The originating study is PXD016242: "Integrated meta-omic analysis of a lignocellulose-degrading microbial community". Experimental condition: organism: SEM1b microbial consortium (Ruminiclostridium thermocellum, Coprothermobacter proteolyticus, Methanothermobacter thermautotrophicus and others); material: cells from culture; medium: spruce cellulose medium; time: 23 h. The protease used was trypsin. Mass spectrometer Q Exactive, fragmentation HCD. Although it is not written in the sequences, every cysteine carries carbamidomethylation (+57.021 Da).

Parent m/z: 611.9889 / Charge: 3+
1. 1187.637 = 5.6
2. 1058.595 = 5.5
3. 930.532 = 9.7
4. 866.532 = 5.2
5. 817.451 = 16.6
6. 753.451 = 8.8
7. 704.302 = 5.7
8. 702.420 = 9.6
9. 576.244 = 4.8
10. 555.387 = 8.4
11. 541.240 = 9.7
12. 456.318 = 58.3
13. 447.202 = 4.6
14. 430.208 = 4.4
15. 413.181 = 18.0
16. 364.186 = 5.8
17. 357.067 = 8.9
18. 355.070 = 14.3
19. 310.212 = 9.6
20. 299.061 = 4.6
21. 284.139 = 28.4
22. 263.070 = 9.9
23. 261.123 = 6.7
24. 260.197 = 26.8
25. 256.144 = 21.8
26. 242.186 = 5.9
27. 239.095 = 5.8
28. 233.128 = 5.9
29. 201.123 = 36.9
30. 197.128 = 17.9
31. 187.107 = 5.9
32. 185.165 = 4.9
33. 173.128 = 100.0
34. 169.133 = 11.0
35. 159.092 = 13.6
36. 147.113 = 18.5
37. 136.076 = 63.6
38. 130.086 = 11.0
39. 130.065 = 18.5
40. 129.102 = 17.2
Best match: SIYPWEQLDM[Oxidation]VPVLK
ID confidence: 0.99
Competing matches: nothing close
Modified residues: oxidation on M10
Elemental formula: C86H132N18O24S
Monoisotopic mass: 1832.9383 Da
Precursor mass error: +3.6 ppm
Explained intensity: 89%
Protein's organism: Coprothermobacter proteolyticus
Fragment annotation: 173.128 is a2, 136.076 is Imm-Y, 456.318 is y4, 201.123 is b2, 284.139 is internal PW, 260.197 is y2, 256.144 is internal PW-28, 147.113 is y1, 413.181 is internal PWE, 197.128 is internal VP, 129.102 is y1-18, 817.451 is y7, 159.092 is Imm-W, 130.086 is y1-17, 169.133 is internal VP-28, 263.070 is internal DM[Oxidation], 541.240 is internal PWEQ, 930.532 is y8, 310.212 is internal PVL, 702.420 is y6, 753.451 is y7-64, 555.387 is y5, 261.123 is internal YP, 233.128 is internal YP-28, 242.186 is y2-18, 364.186 is b3, 1187.637 is y10, 1058.595 is y9, 866.532 is y8-64, 576.244 is internal YPWE, 447.202 is internal YPW